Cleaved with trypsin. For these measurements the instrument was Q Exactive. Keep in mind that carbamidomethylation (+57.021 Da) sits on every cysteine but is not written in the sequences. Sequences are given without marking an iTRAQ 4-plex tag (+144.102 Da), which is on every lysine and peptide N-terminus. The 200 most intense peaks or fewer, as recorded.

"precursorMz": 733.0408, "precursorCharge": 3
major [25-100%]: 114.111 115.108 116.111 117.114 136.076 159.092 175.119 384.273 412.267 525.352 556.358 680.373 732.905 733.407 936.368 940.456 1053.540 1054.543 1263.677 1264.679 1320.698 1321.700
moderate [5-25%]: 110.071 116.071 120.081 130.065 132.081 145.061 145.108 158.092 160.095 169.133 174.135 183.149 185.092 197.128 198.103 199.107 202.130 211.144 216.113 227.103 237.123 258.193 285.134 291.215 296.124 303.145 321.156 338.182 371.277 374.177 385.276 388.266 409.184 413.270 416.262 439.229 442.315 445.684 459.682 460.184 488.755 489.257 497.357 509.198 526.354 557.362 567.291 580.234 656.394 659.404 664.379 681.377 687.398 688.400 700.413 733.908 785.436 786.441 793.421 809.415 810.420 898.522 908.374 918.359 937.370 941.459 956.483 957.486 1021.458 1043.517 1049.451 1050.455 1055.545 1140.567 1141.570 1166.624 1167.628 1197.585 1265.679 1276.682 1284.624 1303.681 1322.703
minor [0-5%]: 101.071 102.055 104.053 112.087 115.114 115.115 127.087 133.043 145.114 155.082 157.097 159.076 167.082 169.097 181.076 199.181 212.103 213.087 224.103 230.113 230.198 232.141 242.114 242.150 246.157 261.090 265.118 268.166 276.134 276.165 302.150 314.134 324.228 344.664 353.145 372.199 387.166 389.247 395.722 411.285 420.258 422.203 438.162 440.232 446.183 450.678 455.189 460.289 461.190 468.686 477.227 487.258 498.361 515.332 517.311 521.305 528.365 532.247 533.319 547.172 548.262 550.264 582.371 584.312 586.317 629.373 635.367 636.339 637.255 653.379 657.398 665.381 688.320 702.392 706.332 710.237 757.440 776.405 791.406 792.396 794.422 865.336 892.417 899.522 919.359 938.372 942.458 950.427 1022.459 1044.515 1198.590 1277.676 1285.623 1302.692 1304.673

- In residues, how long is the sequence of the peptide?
  Peptide length = 18 residues.

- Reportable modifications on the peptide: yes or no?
  No reportable modification.

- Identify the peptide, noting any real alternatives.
  LIANMPESGPSYEFQLTR (confidence 99%)

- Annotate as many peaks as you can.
  - Q immonium, 101.071
- E immonium, 102.055
- M immonium, 104.053
- R-NH3 immonium, 112.087
- reporter, 114.111
- reporter, 115.108
- reporter, 115.114
- reporter, 115.115
- reporter, 116.111
- reporter, 117.114
- F immonium, 120.081
- Y immonium, 136.076
- whole tag, 145.108
- y1-NH3, 158.092
- y1, 175.119
- internal SGP-H2O, 224.103
- a1, 230.198
- internal SGP, 242.114
- b1, 258.193
- y2, 276.165
- internal PES-H2O, 296.124
- internal PES, 314.134
- b2, 371.277
- y3, 389.247
- b3, 442.315
- y4, 517.311
- a4, 528.365
- b4, 556.358
- b4 iso1, 557.362
- a5, 659.404
- y5, 664.379
- y5 iso1, 665.381
- b5, 687.398
- b5 iso1, 688.400
- y6, 793.421
- y6 iso1, 794.422
- y7, 956.483
- y7 iso1, 957.486
- y8, 1043.517
- y8 iso1, 1044.515
- y9, 1140.567
- y9 iso1, 1141.570
- y10, 1197.585
- y10 iso1, 1198.590
- y11, 1284.624
- y11 iso1, 1285.623

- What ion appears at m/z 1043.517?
  m/z 1043.517 corresponds to y8, i.e. the last 8 residues (SYEFQLTR), charge 1+.

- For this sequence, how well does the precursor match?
  Theoretical m/z = 733.0408, thus error = -0.1 ppm.